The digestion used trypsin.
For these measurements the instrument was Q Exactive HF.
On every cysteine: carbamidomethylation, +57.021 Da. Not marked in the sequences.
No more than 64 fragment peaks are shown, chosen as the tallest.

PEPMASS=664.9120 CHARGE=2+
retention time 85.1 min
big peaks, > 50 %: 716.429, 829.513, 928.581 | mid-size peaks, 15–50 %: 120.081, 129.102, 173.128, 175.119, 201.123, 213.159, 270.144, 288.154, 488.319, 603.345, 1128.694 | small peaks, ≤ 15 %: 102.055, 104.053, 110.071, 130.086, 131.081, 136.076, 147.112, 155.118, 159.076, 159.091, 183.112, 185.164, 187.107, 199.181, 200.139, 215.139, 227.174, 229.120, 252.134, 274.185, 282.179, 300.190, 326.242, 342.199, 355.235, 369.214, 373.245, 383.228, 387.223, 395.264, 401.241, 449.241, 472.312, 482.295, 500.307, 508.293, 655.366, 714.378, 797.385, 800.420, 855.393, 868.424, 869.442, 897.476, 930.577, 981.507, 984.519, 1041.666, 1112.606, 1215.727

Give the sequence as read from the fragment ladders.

Precursor m/z 664.9120, charge 2+, neutral mass 1327.809 Da.

y series, read from the C-terminus, starting from water plus a proton (19.018):
y1 175.119: +156.101 = R
y2 274.185: +99.066 = V
y4 488.319: +214.134 = a gap that may be L/I + T (this step gives no order)
y5 603.345: +115.026 = D
y6 716.429: +113.084 = L/I
y7 829.513: +113.084 = L/I
y8 928.581: +99.068 = V
y9 1041.666: +113.085 = L/I
y10 1128.694: +87.028 = S
y11 1215.727: +87.033 = S
The whole peptide (MH+) lies 113.09 above the last y ion, matching L/I

b ladder as read from the N-terminus, with a proton (1.007) as the base:
b2 201.123: +200.116 = a gap that may be L/I + S, or T + V (this step gives no order)
b3 288.154: +87.031 = S
b4 401.241: +113.087 = L/I
b5 500.307: +99.066 = V

Partial sequence: LSSLVLLD[214.134 Da]VR. Mass does not tell L from I, so L stands for either.

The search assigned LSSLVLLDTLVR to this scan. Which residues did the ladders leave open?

TL weighs 214.132, for the gap of 214.134.
The whole peptide comes to 1327.808 Da, against 1327.809 measured.

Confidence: near certain, 99%
Peak assignments: 173.128 (a2); 175.119 (y1); 183.112 (b2-18); 185.164 (int. LV-28); 199.181 (int. LL-28); 201.123 (b2); 213.159 (int. LV); 215.139 (int. TL); 227.174 (int. LL); 229.120 (int. LD); 270.144 (b3-18); 274.185 (y2); 282.179 (int. SLV-18); 288.154 (b3); 300.190 (int. SLV); 326.242 (int. LVL); 373.245 (a4); 383.228 (b4-18); 387.223 (int. SSLV); 401.241 (b4); 472.312 (a5); 482.295 (b5-18); 488.319 (y4); 500.307 (b5); 603.345 (y5); 716.429 (y6); 829.513 (y7); 928.581 (y8); 1041.666 (y9); 1128.694 (y10); 1215.727 (y11)